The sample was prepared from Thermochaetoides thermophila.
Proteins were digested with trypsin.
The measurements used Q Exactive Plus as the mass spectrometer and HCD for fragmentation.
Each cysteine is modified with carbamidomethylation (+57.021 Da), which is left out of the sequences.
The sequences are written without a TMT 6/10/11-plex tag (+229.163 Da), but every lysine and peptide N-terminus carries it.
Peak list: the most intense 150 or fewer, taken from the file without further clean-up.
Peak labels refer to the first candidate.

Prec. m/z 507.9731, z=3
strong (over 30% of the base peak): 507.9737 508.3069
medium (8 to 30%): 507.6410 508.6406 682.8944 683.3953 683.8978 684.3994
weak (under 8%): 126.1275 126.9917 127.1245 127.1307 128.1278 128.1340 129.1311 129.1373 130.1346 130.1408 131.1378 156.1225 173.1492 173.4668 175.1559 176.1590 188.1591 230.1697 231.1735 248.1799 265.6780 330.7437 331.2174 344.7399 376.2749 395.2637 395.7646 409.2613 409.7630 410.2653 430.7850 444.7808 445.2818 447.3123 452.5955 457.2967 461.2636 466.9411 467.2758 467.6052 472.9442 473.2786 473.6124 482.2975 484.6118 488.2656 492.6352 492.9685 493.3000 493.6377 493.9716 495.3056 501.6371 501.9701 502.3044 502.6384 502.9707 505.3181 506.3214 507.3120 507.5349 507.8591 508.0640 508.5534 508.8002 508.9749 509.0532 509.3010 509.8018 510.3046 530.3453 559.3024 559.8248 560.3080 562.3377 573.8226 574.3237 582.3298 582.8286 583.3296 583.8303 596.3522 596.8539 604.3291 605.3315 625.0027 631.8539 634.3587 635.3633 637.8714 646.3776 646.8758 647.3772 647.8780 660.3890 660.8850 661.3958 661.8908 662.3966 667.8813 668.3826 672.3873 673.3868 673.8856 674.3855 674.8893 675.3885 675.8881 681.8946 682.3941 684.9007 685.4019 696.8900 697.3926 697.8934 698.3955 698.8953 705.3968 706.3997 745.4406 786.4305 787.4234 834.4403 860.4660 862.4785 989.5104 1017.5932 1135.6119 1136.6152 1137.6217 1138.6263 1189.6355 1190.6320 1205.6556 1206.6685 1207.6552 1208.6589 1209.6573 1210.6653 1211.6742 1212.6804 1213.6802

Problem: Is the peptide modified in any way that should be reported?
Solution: No reportable modification.

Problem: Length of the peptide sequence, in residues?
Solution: 7 residues in total.

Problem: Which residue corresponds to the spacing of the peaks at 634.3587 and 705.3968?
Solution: Here the gap is 71.0381, a match for alanine (A) with its residue mass of 71.0371.

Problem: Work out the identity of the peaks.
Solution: 507.9737 -> precursor³⁺; 508.3069 -> precursor³⁺ isotope; 508.6406 -> precursor³⁺ 2nd isotope; 129.1311 -> tag reporter; 128.1278 -> tag reporter; 128.1340 -> tag reporter; 129.1373 -> tag reporter; 131.1378 -> tag reporter; 130.1408 -> tag reporter; 230.1697 -> intact tag; 409.2613 -> b_3²⁺; 705.3968 -> y_4; 508.9749 -> precursor³⁺ 3rd isotope; 501.9701 -> precursor-H2O³⁺; 127.1245 -> tag reporter; 127.1307 -> tag reporter; 502.3044 -> precursor-H2O³⁺ isotope; 376.2749 -> y_1; 126.1275 -> tag reporter; 505.3181 -> y_2; 596.3522 -> y_6²⁺; 573.8226 -> b_6²⁺; 634.3587 -> y_3; 409.7630 -> b_3²⁺ isotope; 444.7808 -> b_4²⁺; 596.8539 -> y_6²⁺ isotope; 502.6384 -> precursor-H2O³⁺ 2nd isotope; 706.3997 -> y_4 isotope; 344.7399 -> b_2²⁺; 834.4403 -> y_5; 130.1346 -> tag reporter; 331.2174 -> b_1; 635.3633 -> y_3 isotope; 502.9707 -> precursor-H2O³⁺ 3rd isotope; 445.2818 -> b_4²⁺ isotope; 574.3237 -> b_6²⁺ isotope; 506.3214 -> y_2 isotope; 410.2653 -> b_3²⁺ 2nd isotope; 231.1735 -> intact tag isotope; 1017.5932 -> b_5

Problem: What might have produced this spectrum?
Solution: TKEAEEK (firm, 99%)

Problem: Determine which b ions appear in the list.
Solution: b1, b2, b3, b4, b5 and b6.

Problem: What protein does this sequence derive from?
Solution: Methyltransferase-like protein (CTHT_0004390, G0RZV9, Chaetomium thermophilum), residues 2 to 8.